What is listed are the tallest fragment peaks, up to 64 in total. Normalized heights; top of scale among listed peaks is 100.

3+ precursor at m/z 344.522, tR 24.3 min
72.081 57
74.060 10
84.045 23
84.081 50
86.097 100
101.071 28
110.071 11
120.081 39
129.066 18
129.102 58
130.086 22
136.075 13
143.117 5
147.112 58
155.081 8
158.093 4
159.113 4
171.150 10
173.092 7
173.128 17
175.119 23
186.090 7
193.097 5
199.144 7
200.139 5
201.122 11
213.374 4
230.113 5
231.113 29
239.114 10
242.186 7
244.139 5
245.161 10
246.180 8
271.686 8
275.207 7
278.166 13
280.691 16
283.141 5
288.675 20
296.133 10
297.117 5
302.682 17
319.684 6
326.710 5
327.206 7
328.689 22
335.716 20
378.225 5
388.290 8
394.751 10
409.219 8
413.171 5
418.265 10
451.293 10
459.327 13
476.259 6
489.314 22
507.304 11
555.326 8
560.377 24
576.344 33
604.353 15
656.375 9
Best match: EFVTHTGIK 99%
Modifications: none
Elemental formula: C47H74N12O14
Calculated monoisotopic mass: 1030.5447 Da
Intensity explained: 52%
Bonds covered: 6 of 8
Peak identities:
72.081,imm. V
74.060,y1++
84.045,imm. E-H2O
84.081,imm. K-NH3
86.097,imm. L/I
110.071,imm. H
120.081,imm. F
129.102,y1-H2O
130.086,y1-NH3
147.112,y1
159.113,y3++
201.122,y4-NH3++
242.186,y2-H2O
278.166,y5++
296.133,internal HTG
319.684,y6-H2O++
328.689,y6++
378.225,y7++
409.219,internal HTGI
418.265,y4
555.326,y5
656.375,y6

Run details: The specimen is from Maribacter sp. MAR_2009_72. The study asks how particle-associated Maribacter strains degrade laminarin without a canonical polysaccharide utilization locus. Maribacter sp. MAR_2009_72 was grown on limiting casamino acids alone or with added laminarin, glucose or galactose, in triplicate cultures, and whole-cell proteomes were compared. Conditions of this sample: strain: MAR_2009_72 (DSM 29384); material: cells; medium: HaHa_100V with 0.3 g/L casamino acids; treatment: galactose; dose: 2 g/L; time: harvest at OD600 0.25. The digest was prepared with trypsin. Which instrument and fragmentation? Q Exactive HF and HCD.